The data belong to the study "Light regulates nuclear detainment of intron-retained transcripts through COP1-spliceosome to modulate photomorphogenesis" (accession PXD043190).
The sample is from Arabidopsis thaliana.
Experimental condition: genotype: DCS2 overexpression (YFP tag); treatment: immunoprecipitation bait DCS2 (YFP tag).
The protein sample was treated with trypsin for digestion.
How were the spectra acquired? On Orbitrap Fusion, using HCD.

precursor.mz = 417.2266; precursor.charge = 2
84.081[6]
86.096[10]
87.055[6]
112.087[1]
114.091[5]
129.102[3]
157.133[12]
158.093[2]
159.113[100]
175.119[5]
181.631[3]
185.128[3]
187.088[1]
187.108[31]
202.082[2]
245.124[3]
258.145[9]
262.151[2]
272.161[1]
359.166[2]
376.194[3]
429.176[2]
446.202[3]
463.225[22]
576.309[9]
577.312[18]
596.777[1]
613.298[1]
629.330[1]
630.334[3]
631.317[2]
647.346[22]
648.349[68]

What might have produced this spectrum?
SVAISNSR
Probability correct: 99%

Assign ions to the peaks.
86.096: imm L/I
87.055: imm N
112.087: imm R-17
157.133: int(AI-28)
158.093: y1-17
159.113: a2
175.119: y1
185.128: int(AI)
187.108: b2
202.082: int(SN)
245.124: y2-17
258.145: b3
262.151: y2
272.161: int(AIS)
359.166: y3-17
376.194: y3
446.202: y4-17
463.225: y4
576.309: y5
629.330: y6-18
647.346: y6

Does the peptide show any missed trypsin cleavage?
None.

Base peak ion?
m/z 159.113 = a2; the first 2 residues (SV), charge 1+, minus CO.